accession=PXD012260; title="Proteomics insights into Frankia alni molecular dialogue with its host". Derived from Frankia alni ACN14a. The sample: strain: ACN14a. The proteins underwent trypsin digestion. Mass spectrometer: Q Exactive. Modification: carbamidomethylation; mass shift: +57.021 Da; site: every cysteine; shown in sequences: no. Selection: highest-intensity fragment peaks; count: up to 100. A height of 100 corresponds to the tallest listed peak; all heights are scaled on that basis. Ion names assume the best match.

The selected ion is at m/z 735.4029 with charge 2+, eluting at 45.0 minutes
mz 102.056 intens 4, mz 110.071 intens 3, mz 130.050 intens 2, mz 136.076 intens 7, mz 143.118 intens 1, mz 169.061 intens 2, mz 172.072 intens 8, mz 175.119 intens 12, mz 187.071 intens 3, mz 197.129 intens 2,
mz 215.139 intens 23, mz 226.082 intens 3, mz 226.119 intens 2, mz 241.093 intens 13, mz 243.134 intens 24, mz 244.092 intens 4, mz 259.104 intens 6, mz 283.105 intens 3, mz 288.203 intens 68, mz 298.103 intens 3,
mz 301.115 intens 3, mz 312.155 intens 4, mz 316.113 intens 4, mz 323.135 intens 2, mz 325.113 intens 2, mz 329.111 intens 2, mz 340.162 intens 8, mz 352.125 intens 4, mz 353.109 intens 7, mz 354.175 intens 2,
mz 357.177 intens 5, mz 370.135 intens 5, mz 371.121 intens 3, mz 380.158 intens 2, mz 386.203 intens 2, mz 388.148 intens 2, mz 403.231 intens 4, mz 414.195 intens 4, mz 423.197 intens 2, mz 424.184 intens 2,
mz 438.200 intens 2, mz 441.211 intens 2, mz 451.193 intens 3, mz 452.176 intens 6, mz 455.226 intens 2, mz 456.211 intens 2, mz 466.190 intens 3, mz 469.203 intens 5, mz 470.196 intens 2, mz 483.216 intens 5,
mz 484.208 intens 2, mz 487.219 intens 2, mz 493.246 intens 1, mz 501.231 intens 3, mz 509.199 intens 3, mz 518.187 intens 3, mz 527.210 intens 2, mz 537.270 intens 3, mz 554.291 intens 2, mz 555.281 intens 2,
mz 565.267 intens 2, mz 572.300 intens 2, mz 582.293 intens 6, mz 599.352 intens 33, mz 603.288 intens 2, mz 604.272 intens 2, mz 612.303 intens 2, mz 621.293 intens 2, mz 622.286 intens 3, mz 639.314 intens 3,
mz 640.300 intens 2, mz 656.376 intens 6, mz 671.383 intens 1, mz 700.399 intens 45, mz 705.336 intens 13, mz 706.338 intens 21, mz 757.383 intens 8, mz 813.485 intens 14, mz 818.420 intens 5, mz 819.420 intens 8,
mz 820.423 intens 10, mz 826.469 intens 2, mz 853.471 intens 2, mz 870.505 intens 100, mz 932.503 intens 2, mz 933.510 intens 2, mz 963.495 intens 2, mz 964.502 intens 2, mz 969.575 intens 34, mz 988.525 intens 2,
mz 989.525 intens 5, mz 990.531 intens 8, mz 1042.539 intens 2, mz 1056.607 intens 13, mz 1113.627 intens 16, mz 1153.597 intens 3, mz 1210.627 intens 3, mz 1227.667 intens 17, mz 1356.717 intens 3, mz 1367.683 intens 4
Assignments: 175.119 = y1 +R, 288.203 = y2 +L, 403.231 = y3 +D, 599.352 = y5 +PV, 700.399 = y6 +T, 813.485 = y7 +I, 870.505 = y8 +G, 969.575 = y9 +V, 1056.607 = y10 +S, 1113.627 = y11 +G, 1227.667 = y12 +N, 1356.717 = y13 +E, 243.134 = b2 +IE, 357.177 = b3 +N, 414.195 = b4 +G, 501.231 = b5 +S, 386.203 = y3-NH3, 853.471 = y8-NH3, 483.216 = b5-H2O, 484.208 = b5-NH3, 582.293 = b6-H2O, 639.314 = b7-H2O, 640.300 = b7-NH3, 215.139 = a2, 172.072 = internal NG, 197.129 = internal PV, 226.082 = internal EN-H2O, 241.093 = internal NGS-H2O, 244.092 = internal EN, 259.104 = internal NGS, 283.105 = internal ENG-H2O, 301.115 = internal ENG, 312.155 = internal PVD, 388.148 = internal ENGS, 102.056 = immonium E
Peptide candidates:
#1 IENGSVGITPVDLR - 0.99
Molecular formula: C63H108N18O22; Calculated mass: 1468.7886 Da; Matched intensity: 68%; Cleavages seen: 12 of 13; From protein: DNA-binding protein (FRAAL5502, Q0REH5); Protein's organism: Frankia alni; Neutral mass: 1468.791 Da
Another precursor seems to contribute: EGEYGIIPGSMGTR [z=2] - 187.071 = b2, 316.113 = b3, 705.336 = y7, 818.420 = y8, 988.525 = y10